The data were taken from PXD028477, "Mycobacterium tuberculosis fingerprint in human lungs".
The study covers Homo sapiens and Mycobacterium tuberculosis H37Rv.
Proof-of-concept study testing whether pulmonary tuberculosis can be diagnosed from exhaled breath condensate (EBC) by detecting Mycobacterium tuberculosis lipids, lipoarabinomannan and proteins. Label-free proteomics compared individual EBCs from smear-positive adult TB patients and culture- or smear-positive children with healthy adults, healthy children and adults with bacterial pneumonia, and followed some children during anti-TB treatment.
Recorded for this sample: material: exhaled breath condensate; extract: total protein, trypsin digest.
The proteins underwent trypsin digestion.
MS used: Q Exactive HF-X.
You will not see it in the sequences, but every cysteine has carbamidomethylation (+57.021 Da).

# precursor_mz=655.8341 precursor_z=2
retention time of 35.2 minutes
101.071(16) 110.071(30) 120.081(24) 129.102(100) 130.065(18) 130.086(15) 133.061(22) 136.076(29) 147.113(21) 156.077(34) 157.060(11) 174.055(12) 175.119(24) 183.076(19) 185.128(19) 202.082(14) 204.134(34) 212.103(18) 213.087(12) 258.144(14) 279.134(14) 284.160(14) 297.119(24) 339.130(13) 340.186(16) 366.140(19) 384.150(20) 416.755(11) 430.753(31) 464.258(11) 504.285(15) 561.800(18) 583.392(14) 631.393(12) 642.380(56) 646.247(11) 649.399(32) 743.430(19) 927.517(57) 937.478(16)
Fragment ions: y1 +K (147.113), y2 +G (204.134), y6 (642.380), y7 +T (743.430), y9 +PS (927.517), y9++ (464.258), b2 +[Gln->pyro-Glu]-QA (183.076), b3 +N (297.119), b4 +S (384.150), y1-H2O (129.102), y1-NH3 (130.086), b4-H2O (366.140), int. PEL (340.186), immonium Q (101.071)
Proposed peptides:
1. [Gln->pyro-Glu]-QANSPSTPELVGK, secure, 99%
Formula: C56H91N15O21 | Monoisotopic mass: 1309.6514 Da | Precursor error: +1.7 ppm | Matched intensity: 47% | Bonds covered: 7 of 12 | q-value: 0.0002 | From protein: Serine/threonine-protein kinase PknB (pknB, P9WI81) | Protein positions: 454-466 | Stretches of unproven order: Q1-A2, P5-S6, P8-V11